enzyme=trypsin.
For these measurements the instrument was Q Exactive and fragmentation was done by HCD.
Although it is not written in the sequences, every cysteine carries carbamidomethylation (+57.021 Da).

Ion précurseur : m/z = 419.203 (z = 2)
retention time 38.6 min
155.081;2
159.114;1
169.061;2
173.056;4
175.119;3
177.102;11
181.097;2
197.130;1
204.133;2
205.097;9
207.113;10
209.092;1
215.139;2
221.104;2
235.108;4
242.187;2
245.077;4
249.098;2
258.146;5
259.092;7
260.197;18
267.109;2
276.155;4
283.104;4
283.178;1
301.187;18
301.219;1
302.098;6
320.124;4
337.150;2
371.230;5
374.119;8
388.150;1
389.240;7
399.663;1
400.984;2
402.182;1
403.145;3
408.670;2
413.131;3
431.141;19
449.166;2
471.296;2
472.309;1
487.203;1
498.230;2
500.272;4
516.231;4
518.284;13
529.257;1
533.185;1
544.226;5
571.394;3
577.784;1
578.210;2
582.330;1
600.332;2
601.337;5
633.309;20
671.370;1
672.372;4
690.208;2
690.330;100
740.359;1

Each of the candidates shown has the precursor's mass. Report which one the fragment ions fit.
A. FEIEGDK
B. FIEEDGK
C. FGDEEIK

Choice C (FGDEEIK). b and y ions matched to peaks: 1 for A, 2 for B and 9 for C.

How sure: 0.99
Peak labels:
173.06 int GD
177.10 a2
205.10 b2
242.19 y2-18
245.08 int DE
259.09 int EE
260.20 y2
302.10 int GDE
320.12 b3
371.23 y3-18
374.12 int DEE
389.24 y3
431.14 int GDEE
449.17 b4
487.20 int DEEI
500.27 y4-18
518.28 y4
578.21 b5
633.31 y5
690.33 y6
Probable co-eluting peptide: YAEGLPGK/2 at m/z 417.72, with y2 204.13, b2 235.11, y3 301.19, y5 471.30, y6 600.33, y7 671.37